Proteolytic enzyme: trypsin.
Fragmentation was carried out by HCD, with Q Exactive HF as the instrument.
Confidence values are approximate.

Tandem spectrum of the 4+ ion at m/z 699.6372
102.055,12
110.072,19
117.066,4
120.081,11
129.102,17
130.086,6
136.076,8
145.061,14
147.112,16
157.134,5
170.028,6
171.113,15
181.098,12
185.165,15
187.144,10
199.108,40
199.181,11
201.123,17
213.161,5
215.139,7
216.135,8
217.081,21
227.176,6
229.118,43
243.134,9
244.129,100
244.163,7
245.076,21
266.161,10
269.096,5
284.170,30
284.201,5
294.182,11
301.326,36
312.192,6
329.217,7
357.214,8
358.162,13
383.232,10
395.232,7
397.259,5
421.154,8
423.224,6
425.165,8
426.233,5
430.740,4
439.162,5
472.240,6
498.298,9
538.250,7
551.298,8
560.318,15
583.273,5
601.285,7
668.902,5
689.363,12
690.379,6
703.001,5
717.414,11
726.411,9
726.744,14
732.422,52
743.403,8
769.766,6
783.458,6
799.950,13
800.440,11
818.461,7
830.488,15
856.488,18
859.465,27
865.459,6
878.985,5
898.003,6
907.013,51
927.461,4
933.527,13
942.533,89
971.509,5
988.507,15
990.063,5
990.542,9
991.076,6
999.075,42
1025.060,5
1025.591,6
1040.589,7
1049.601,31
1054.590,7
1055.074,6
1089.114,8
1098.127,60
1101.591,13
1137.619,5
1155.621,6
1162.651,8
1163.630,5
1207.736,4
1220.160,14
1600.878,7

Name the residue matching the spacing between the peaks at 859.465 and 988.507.
Between the peaks lies a gap of 129.042, matching glutamate (E), for which the residue mass is 129.043.

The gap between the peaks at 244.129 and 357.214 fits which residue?
A gap of 113.085 fits leucine or isoleucine (L/I), residue mass 113.084.

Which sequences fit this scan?
SGVLDEPTIATILREVLEGLEYLHK - almost certain

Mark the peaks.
{"b3": 244.13, "y16^2+": 942.53, "y19^2+": 1098.13, "y19^3+": 732.42, "y15^2+": 907.01, "internal LD": 229.12, "y17^2+": 999.08, "internal PT": 199.11, "y18^2+": 1049.60, "y2": 284.17, "y7": 859.47, "internal DE": 245.08, "internal DE-CO": 217.08, "H immonium": 110.07, "y14^2+": 856.49, "internal LD-CO": 201.12, "y1-H2O": 129.10, "y1": 147.11, "y4": 560.32, "internal GL": 171.11, "y8": 988.51, "internal VL-CO": 185.17, "b2": 145.06, "y21^2+": 1220.16, "y13^2+": 799.95, "y9": 1101.59, "y16-H2O^2+": 933.53, "internal LDE": 358.16, "E immonium": 102.06, "internal PT-H2O": 181.10, "y5": 689.36, "internal IL-CO": 199.18, "internal PTI-H2O": 294.18, "internal PTIA": 383.23, "y2-H2O": 266.16, "internal TI-CO": 187.14, "internal LE": 243.13, "y12^2+": 743.40, "Y immonium": 136.08, "y19-H2O^2+": 1089.11, "b4": 357.21, "y9^2+": 551.30, "a3": 216.14, "y20^2+": 1162.65, "a4": 329.22, "internal TI": 215.14, "b6": 601.29, "y18-H2O^2+": 1040.59, "y1-NH3": 130.09, "internal PTI": 312.19, "b5": 472.24, "internal IL": 227.18, "y15-H2O^2+": 898.00, "internal VL": 213.16, "b6-H2O": 583.27, "y3": 397.26, "y17-H2O^2+": 990.06, "a2": 117.07}